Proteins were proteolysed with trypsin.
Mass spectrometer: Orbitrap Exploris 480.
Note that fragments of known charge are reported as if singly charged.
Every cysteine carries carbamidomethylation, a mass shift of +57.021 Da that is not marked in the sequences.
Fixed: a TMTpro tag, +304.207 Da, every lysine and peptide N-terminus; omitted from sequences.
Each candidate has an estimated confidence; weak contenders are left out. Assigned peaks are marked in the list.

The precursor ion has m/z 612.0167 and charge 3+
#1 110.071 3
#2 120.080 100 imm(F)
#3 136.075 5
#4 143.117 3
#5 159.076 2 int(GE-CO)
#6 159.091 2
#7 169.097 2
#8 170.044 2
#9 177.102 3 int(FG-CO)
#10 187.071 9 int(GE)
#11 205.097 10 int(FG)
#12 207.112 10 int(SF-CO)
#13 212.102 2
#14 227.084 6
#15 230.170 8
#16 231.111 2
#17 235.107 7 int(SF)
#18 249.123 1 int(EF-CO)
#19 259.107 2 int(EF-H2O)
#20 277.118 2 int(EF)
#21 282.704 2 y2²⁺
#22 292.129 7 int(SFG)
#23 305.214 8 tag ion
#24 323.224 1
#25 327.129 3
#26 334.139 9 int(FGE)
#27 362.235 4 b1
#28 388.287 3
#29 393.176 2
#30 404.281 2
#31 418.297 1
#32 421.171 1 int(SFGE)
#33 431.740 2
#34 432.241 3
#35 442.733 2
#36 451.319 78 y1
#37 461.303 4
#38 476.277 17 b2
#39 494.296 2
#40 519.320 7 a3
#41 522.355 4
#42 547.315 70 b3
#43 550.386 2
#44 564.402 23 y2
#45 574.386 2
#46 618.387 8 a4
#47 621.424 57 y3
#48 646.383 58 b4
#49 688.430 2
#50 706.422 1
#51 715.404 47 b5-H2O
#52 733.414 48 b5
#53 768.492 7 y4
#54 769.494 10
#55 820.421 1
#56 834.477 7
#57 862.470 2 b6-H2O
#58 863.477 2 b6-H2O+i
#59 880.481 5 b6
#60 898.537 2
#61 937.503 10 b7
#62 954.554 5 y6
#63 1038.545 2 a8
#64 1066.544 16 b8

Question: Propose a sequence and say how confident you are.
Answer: GNAVSFGEFGLK - very strong, 99%